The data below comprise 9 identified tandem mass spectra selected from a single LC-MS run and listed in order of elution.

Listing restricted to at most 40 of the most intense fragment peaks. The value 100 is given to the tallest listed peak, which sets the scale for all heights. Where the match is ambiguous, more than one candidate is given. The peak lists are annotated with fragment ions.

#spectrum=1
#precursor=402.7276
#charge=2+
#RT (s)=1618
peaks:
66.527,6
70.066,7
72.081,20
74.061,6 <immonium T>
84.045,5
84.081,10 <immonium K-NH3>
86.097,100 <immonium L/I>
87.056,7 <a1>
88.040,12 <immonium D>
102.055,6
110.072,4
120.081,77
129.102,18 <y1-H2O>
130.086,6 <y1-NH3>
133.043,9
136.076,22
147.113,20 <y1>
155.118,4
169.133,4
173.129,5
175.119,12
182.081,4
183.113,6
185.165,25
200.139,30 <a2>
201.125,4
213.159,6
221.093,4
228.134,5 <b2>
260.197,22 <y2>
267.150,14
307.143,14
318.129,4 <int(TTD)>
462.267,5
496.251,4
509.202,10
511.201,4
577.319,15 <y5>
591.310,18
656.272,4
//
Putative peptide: NLTTDIK
Probability: 90%

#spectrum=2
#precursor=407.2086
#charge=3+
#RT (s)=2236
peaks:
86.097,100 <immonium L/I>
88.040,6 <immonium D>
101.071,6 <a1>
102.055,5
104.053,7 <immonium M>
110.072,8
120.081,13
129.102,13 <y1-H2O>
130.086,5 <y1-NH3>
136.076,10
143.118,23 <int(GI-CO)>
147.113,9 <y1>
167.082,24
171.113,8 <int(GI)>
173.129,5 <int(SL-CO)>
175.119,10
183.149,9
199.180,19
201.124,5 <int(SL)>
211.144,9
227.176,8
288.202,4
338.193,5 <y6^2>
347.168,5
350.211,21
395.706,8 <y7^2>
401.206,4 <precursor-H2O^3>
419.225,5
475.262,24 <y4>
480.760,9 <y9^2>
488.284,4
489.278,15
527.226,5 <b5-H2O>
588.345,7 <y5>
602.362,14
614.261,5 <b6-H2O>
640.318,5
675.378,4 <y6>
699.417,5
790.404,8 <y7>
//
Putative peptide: QMGIDSLGDRK
Probability: 99%

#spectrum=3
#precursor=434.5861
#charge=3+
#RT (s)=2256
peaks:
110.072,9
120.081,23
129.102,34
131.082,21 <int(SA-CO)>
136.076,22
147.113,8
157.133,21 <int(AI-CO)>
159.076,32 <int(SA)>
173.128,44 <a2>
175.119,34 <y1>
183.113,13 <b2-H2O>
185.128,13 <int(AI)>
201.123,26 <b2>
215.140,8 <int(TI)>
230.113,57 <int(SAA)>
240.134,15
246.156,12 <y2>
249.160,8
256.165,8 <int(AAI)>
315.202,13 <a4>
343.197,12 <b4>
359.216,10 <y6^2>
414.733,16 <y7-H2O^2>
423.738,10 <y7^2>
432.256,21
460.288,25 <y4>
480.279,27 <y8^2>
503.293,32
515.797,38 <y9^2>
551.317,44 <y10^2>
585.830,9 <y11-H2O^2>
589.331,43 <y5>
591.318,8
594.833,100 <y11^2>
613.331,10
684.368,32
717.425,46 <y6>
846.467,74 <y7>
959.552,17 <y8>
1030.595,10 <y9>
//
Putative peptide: ISAAIEKETIAR
Probability: 99%

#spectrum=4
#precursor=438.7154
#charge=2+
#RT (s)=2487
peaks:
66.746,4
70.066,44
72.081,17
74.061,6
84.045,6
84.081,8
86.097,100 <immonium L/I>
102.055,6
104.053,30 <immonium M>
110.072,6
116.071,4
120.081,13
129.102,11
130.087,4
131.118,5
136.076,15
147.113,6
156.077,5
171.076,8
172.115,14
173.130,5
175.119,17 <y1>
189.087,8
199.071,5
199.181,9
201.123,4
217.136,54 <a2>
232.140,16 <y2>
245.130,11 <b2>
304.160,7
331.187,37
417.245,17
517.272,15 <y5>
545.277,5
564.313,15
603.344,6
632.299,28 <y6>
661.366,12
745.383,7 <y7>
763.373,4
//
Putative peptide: MLDGIDGR
Probability: 99%

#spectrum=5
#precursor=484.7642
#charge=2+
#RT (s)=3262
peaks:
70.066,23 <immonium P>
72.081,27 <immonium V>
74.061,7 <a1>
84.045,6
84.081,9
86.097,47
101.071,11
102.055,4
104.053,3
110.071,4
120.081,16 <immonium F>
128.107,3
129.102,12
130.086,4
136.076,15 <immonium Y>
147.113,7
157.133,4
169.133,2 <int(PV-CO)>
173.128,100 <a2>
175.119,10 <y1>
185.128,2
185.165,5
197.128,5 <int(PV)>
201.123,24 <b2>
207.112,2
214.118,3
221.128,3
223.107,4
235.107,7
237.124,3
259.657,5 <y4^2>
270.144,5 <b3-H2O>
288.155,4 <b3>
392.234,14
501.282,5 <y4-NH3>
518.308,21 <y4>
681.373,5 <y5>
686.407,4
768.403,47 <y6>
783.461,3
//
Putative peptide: TVSYPVFR
Probability: 99%

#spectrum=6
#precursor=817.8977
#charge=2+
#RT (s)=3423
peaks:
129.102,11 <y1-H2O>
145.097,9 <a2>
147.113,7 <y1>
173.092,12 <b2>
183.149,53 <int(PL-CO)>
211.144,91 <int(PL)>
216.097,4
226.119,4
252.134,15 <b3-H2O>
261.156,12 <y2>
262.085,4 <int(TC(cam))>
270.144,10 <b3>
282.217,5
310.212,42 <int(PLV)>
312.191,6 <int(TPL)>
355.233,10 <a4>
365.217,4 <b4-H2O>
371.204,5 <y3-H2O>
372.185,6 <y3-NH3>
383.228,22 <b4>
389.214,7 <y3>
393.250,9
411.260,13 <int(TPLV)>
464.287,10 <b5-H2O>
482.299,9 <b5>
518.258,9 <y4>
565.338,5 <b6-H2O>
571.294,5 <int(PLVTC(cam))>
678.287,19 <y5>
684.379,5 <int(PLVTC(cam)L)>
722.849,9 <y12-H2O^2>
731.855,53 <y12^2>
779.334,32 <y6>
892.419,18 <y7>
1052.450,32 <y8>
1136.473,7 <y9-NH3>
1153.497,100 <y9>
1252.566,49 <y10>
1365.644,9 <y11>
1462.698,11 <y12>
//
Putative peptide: ATPLVTC(cam)LTC(cam)EQNK
Probability: 99%

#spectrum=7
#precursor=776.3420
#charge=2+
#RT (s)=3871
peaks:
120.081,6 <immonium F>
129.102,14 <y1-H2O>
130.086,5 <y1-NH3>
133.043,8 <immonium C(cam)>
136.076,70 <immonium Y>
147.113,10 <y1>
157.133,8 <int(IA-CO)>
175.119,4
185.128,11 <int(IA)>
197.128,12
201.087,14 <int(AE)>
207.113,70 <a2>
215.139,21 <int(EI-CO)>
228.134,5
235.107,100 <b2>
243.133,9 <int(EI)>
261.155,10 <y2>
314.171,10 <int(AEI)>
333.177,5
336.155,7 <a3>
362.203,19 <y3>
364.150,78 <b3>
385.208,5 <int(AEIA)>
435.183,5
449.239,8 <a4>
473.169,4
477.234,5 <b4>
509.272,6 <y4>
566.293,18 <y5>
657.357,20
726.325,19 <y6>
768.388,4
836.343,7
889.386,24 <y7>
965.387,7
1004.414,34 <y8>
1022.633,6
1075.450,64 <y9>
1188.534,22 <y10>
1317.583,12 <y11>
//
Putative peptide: YAEIADYC(cam)GFTNK
Probability: 99%

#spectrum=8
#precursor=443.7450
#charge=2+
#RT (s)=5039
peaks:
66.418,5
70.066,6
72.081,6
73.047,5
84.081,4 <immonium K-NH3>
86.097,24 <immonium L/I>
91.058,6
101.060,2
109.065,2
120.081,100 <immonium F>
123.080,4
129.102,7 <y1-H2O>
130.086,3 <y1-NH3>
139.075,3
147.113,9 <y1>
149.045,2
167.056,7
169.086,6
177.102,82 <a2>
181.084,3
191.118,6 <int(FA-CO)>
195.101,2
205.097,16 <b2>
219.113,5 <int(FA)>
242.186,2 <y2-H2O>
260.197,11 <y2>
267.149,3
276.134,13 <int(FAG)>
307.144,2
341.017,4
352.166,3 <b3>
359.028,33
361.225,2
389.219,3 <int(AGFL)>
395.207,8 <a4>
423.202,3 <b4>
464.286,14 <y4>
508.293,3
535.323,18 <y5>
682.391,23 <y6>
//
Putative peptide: GFFAGFLK
Probability: 99%

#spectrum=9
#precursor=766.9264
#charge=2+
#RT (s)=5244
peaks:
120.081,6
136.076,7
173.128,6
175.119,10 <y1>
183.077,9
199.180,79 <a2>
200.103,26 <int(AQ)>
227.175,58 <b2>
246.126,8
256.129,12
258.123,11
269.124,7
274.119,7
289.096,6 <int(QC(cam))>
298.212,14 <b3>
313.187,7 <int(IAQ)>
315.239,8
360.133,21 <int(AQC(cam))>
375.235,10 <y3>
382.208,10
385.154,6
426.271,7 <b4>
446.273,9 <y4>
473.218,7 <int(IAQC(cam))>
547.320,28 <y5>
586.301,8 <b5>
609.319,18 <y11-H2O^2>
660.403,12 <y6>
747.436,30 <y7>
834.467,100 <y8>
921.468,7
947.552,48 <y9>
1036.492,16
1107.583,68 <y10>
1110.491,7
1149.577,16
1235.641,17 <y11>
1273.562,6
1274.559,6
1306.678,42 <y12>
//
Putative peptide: LIAQC(cam)ISSITASLR
Probability: 99%

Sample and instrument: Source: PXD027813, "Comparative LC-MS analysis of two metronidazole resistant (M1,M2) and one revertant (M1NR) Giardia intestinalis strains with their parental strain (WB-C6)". Sample: Giardia lamblia ATCC 50803. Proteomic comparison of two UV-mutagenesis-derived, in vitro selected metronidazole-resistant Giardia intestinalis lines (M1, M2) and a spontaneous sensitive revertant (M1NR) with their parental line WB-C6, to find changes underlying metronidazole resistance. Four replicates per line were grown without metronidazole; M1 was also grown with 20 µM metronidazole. Trophozoites grown to 80% confluence in TYI-S-33, PBS-washed pellets lysed in octyl glucopyranoside/6 M urea, reduced, alkylated, on-filter trypsin digest; label-free 150 min C18 reversed-phase gradient on Q Exactive Plus Orbitrap. Recorded for this sample: material: trophozoite cells; medium: TYI-S-33; strain: WB-C6; genotype: parental, metronidazole sensitive. The protease here was trypsin. The mass spectrometer used was Q Exactive Plus, with HCD as the fragmentation method.